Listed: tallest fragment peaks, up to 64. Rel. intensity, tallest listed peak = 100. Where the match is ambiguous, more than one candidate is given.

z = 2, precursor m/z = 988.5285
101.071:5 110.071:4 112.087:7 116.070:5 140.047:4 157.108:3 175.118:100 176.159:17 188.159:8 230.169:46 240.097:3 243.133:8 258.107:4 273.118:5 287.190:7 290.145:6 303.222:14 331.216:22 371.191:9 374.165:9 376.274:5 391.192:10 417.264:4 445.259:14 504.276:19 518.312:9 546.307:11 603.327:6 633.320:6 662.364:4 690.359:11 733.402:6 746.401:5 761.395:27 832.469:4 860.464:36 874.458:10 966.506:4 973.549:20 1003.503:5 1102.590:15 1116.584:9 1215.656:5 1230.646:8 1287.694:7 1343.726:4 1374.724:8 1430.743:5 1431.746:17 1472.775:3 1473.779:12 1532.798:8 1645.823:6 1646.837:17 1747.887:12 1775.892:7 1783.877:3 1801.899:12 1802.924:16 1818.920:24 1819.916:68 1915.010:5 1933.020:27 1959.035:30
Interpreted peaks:
* 175.12 = y1
* 290.15 = y2
* 391.19 = y3
* 504.28 = y4
* 633.32 = y5
* 746.40 = y6
* 874.46 = y7
* 1003.50 = y8
* 1116.58 = y9
* 1215.66 = y10
* 1430.74 = y13
* 1645.82 = y15
* 331.22 = b1
* 445.26 = b2
* 546.31 = b3
* 603.33 = b4
* 690.36 = b5
* 761.40 = b6
* 860.46 = b7
* 973.55 = b8
* 1102.59 = b9
* 1230.65 = b10
* 1343.73 = b11
* 1472.78 = b12
* 157.11 = y1-H2O
* 273.12 = y2-NH3
* 374.17 = y3-NH3
* 303.22 = a1
* 417.26 = a2
* 518.31 = a3
* 662.36 = a5
* 733.40 = a6
* 832.47 = a7
* 240.10 = internal EQ-H2O
* 243.13 = internal LE
* 258.11 = internal EQ
* 371.19 = internal LEQ
* 101.07 = imm(Q)
* 112.09 = imm(R-NH3)
* 230.17 = cleaved tag
Peptide: (+229.16)-TNTGSAVLEQIEITDR
Match probability: 99%
Elemental formula: C80[13C]4H143N22[15N]O31
Backbone bonds with an ion: 15 of 15
From protein: Uncharacterized protein (NEMVEDRAFT_v1g110232, A7S9R2)
Species: Nematostella vectensis
Neutral mass: 1975.042 Da

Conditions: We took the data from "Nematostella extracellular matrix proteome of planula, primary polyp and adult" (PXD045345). Source species: Nematostella vectensis. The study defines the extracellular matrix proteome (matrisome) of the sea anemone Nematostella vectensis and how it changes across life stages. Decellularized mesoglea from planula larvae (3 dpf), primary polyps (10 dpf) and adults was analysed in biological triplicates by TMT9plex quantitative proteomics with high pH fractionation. Conditions of this sample: material: decellularized mesoglea (extracellular matrix). Digestion: trypsin. Mass spectrometer: Q Exactive.